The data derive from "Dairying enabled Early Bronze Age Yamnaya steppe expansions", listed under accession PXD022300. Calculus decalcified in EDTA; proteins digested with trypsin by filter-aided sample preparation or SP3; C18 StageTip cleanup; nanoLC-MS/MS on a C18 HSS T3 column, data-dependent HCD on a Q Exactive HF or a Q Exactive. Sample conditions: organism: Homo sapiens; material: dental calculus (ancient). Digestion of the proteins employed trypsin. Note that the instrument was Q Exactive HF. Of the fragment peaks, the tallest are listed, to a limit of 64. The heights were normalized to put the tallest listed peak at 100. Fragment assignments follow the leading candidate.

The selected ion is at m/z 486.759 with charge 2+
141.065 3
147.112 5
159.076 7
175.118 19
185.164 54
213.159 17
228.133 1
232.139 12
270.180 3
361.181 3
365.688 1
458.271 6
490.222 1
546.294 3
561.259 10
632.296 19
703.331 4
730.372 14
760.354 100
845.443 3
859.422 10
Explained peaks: y1 175.118 | y2 232.139 | y3 361.181 | y4 490.222 | y5 561.259 | y6 632.296 | y7 703.331 | y8 760.354 | y9 859.422 | b2 213.159 | b3 270.180 | a2 185.164 | int(VGA) 228.133
Match: IVGAAAEEGR, probability 99%
Molecular formula: C40H69N13O15
Explained intensity: 86%
Backbone bonds with an ion: 9 of 9
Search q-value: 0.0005
Stretches of unproven order: none